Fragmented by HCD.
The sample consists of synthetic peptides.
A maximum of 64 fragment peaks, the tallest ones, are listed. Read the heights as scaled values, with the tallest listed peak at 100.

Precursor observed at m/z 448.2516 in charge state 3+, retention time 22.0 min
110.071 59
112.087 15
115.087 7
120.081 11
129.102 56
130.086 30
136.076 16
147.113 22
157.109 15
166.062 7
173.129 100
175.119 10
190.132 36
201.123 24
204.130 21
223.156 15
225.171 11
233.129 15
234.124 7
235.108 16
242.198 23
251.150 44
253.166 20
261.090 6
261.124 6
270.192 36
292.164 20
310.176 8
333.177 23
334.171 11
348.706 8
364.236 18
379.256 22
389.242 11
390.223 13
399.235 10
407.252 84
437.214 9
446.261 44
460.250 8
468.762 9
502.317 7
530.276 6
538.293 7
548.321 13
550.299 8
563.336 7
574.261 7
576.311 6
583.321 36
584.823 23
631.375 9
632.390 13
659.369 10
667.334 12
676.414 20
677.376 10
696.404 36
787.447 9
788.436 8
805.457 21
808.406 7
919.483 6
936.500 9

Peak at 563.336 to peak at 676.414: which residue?
Peak-to-peak difference 113.078; matches leucine or isoleucine (L/I), residue mass 113.084.

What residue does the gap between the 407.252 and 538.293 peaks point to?
The observed gap, 131.041, agrees with the residue mass of methionine (M), 131.040.

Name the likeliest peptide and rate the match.
RIHMELRPYK, probability 99%

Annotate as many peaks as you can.
mz,ion
110.071,H immonium
112.087,R-NH3 immonium
129.102,y1-H2O
130.086,y1-NH3
136.076,Y immonium
147.113,y1
204.130,b3²⁺
223.156,IH-CO internal
233.129,PY-CO internal
242.198,a2
251.150,IH internal
253.166,b2-NH3
261.090,ME internal
261.124,PY internal
270.192,b2
292.164,y2-H2O
310.176,y2
334.171,b5²⁺
379.256,a3
389.242,b3-H2O
390.223,b3-NH3
399.235,ELR internal
407.252,b3
460.250,b7-NH3²⁺
468.762,b7²⁺
530.276,MELR internal
538.293,b4
563.336,y4
584.823,y9-H2O²⁺
667.334,b5
676.414,y5
787.447,y6-H2O
788.436,y6-NH3
805.457,y6
936.500,y7

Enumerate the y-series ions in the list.
y1, y2, y4, y5, y6 and y7.

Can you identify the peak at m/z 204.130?
m/z 204.130 = b3²⁺; the first 3 residues (RIH), charge 2+.

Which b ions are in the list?
b2, b3, b4, b5 and b7.

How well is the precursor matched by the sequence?
Calculated m/z: 448.2519; error: -0.7 ppm.